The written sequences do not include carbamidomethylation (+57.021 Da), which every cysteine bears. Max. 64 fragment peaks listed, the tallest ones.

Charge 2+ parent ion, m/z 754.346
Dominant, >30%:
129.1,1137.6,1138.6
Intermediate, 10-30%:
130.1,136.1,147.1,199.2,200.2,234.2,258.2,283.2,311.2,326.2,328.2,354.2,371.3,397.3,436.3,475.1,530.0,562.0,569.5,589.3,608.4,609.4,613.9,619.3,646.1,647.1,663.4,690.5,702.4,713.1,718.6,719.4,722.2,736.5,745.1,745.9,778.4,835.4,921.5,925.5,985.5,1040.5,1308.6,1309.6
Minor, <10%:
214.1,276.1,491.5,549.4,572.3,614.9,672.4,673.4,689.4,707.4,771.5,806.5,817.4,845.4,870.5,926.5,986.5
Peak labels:
147.1	y1 +K
276.1	y2 +E
436.3	y3 +C
549.4	y4 +I
663.4	y5 +N
778.4	y6 +D
925.5	y7 +F
1040.5	y8 +D
1137.6	y9 +P
569.5	y9²⁺
1308.6	y11 +GN
200.2	b2 +AK
371.3	b4 +GN
845.4	b8
129.1	y1-H2O
258.2	y2-H2O
354.2	b4-NH3
702.4	a7
817.4	a8
926.5	y7+i
1138.6	y9+i
1309.6	y11+i
Proposed peptide: AKGNPDFDNICEK - 99%
Molecular formula: C63H98N18O23S | Matched intensity: 45% | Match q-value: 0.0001 | Source protein: Arginine kinase (A0A913WVJ4) | Residues: 294-306 | Neutral mass: 1506.677 Da | Order not shown by the fragments: A1-K2, G3-N4

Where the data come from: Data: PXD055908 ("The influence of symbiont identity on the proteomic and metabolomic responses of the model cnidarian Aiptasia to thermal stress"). Source organism: Exaiptasia diaphana. Sample details: material: host tissue fraction (symbionts removed). Enzymatic digestion was performed using trypsin. The fragmentation method was HCD, and the measurements were made on Orbitrap Fusion Lumos. Expect fragment mass errors of up to 0.5 m/z.